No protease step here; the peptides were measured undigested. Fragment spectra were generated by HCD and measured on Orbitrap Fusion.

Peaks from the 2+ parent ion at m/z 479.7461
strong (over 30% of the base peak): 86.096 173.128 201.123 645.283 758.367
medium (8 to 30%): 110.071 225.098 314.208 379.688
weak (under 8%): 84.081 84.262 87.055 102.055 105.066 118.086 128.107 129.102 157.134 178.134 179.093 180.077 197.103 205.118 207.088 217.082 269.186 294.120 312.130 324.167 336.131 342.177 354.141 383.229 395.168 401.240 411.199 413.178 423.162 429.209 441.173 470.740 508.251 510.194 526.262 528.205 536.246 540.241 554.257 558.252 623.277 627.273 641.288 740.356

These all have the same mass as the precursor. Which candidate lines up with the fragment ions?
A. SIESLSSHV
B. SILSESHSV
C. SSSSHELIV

SILSESHSV, listed as B. Number of matched b and y ions: 6 for A, 11 for B and 1 for C.

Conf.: 0.99
Annotation:
mz,ion
86.096,imm(L/I)
102.055,imm(E)
110.071,imm(H)
118.086,y_1
173.128,a_2
197.103,SH-28 internal
201.123,b_2
205.118,y_2
207.088,SH-18 internal
217.082,SE internal
225.098,SH internal
294.120,SHS-18 internal
312.130,SHS internal
314.208,b_3
324.167,y_3-18
336.131,ESH-18 internal
342.177,y_3
354.141,ESH internal
379.688,y_7(2+)
383.229,b_4-18
401.240,b_4
411.199,y_4-18
429.209,y_4
441.173,SESH internal
470.740,prec-18(2+)
540.241,y_5-18
558.252,y_5
627.273,y_6-18
645.283,y_6
740.356,y_7-18
758.367,y_7